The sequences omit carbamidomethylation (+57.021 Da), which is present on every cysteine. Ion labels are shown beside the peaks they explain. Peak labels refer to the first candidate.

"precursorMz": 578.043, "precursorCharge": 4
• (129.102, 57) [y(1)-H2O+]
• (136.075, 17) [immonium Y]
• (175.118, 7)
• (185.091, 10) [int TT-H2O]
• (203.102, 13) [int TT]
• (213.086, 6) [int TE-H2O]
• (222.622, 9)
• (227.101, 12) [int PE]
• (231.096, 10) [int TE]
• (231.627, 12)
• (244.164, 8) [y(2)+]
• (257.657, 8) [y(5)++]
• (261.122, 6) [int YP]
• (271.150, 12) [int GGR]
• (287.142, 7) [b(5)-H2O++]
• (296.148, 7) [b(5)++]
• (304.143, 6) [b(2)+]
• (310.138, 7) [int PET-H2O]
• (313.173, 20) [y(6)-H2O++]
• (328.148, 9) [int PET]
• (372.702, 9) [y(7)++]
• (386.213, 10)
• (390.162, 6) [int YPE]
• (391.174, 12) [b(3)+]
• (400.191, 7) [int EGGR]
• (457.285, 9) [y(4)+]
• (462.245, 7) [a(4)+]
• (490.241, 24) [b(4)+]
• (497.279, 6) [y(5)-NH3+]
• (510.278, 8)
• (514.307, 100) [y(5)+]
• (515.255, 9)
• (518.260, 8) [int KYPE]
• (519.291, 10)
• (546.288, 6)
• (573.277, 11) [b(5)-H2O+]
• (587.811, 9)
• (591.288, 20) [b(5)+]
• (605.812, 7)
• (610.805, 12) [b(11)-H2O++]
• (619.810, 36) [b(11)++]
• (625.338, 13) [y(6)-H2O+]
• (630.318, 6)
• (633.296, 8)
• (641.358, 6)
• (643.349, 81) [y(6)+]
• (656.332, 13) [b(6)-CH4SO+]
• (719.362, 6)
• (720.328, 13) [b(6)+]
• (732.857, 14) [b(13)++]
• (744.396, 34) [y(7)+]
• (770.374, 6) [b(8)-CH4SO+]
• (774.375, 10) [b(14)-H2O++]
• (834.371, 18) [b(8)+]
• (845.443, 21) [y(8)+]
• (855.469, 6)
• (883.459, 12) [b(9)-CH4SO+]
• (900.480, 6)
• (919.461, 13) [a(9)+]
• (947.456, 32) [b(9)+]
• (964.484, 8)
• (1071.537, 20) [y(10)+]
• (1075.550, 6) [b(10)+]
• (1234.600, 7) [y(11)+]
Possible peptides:
* RM(ox)SVTEGGIKYPETTEGGRPK (very high)
PTMs: oxidation on M2; Intensity explained: 86%; Observed mass: 2308.143 Da; Order not fixed by the main ion series: R1-M2, P12-E13, G18-R19, P20-K21

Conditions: The analysed material came from Homo sapiens. Conditions of this sample: clinical group: histologically normal; time: fetal; material: testis; extract: basic reversed-phase peptide fractionation; method: basic reversed-phase fractionation, LTQ Orbitrap Elite; fraction: 24. The proteins had been digested by trypsin. Fragmentation was carried out by HCD.